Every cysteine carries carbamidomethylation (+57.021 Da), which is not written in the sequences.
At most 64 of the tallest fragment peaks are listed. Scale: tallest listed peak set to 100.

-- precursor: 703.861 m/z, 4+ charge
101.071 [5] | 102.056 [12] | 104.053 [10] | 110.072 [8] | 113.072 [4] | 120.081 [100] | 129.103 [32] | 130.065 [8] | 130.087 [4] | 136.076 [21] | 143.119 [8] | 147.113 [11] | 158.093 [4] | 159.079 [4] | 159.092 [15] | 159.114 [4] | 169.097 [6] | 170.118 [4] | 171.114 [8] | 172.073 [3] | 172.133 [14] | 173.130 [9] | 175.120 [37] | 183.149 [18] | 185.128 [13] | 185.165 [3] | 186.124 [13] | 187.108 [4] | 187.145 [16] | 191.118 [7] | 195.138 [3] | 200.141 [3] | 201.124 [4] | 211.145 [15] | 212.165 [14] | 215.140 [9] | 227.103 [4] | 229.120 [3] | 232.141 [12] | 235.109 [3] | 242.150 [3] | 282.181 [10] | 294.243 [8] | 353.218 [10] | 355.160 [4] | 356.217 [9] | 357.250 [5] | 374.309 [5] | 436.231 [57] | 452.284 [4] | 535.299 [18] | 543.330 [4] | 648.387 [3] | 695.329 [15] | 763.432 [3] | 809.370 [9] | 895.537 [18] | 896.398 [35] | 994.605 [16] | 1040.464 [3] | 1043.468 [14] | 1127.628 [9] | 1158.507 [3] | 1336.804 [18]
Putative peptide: GKPIFPALAVLAFGTGNDFSNCVGFGR
Probability: 99%
Not ruled out: none in contention
PTMs: only the fixed ones
Chemical formula: C129H194N34O35S
Monoisotopic mass: 2811.4167 Da
Intensity explained: 61%
Cleavages seen: 14 of 26
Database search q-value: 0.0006
Species: Trypanosoma brucei
Observed mass: 2811.415 Da
Stretches of unproven order: G1-K2, P3-F5, P6-A7, L8-A9, L11-N17, G24-F25
Peak assignments: imm. F 120.08; internal AV-CO 143.12; y1-NH3 158.09; b2-NH3 169.10; internal AV 171.11; internal GN 172.07; y1 175.12; internal PI-CO 183.15; internal AL 185.13; b2 186.12; internal PI 211.15; y2 232.14; internal FS 235.11; internal PAL 282.18; internal PALA 353.22; b7^2 356.22; y4 436.23; internal PALAV 452.28; y5 535.30; b5 543.33; y6 695.33; y7 809.37; b9 895.54; y8 896.40; b10 994.61; y9 1043.47; y10 1158.51

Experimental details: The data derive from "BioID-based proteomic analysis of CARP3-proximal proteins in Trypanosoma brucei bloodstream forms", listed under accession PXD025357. The sample derives from Trypanosoma brucei. Sample details: material: cells; time: bloodstream form. The proteins underwent trypsin digestion. Measurements were performed with Q Exactive as the instrument. Fragment m/z values are singly charged equivalents where a charge could be assigned, and as recorded otherwise.